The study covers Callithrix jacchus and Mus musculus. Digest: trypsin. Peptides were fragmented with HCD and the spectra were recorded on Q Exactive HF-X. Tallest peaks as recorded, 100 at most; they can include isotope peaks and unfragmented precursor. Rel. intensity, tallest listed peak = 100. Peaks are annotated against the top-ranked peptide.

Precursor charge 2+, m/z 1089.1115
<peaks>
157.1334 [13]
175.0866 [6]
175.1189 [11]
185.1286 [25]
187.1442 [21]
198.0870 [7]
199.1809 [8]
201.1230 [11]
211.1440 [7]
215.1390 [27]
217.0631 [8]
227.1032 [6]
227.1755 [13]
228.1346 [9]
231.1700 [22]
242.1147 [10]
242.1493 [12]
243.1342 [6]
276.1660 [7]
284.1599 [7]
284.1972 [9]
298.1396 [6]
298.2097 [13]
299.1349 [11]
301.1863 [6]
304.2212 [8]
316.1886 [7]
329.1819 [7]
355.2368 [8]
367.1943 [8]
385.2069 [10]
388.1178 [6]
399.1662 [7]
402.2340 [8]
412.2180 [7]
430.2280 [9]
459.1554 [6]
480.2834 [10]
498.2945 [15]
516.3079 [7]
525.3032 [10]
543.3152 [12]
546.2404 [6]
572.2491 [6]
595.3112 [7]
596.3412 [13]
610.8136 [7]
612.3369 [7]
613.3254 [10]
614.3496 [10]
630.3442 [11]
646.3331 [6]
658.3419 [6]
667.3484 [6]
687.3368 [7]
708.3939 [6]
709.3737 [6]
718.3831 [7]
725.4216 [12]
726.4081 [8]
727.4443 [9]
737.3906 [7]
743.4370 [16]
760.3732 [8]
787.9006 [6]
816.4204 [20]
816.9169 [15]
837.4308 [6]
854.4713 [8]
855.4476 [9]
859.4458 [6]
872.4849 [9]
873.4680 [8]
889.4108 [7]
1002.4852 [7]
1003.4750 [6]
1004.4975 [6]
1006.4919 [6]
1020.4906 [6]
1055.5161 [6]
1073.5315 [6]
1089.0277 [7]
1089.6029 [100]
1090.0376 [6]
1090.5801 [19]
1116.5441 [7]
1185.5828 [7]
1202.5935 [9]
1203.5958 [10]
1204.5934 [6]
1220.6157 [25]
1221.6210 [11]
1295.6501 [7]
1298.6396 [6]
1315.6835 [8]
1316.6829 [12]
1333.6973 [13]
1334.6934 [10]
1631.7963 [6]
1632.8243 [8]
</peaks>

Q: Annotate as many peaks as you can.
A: y2 = 231.17 | b2 = 215.14 | b3 = 316.19 | b5 = 516.31 | b6 = 630.34 | b7 = 743.44 | b8 = 872.48 | b10 = 1073.53 | b11 = 1220.62 | b12 = 1333.70 | y3-H2O = 284.20 | b4-H2O = 385.21 | b5-H2O = 498.29 | b6-H2O = 612.34 | b6-NH3 = 613.33 | b7-H2O = 725.42 | b7-NH3 = 726.41 | b8-H2O = 854.47 | b8-NH3 = 855.45 | b10-H2O = 1055.52 | b11-H2O = 1202.59 | b11-NH3 = 1203.60 | b12-H2O = 1315.68 | b12-NH3 = 1316.68 | b16-H2O = 1631.80 | b16-NH3 = 1632.82 | a2 = 187.14 | internal ILA = 298.21 | internal GTGI = 329.18 | internal GILA = 355.24 | b11-NH3 isotope = 1204.59 | b11 isotope = 1221.62 | b12 isotope = 1334.69

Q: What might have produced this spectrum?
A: TLTSLNLESNFITGTGILALV
Match confidence: secure

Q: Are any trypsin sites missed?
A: Zero.

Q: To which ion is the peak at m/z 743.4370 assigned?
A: m/z 743.4370 is labelled b7, which refers to the first 7 residues (TLTSLNL), charge 1+.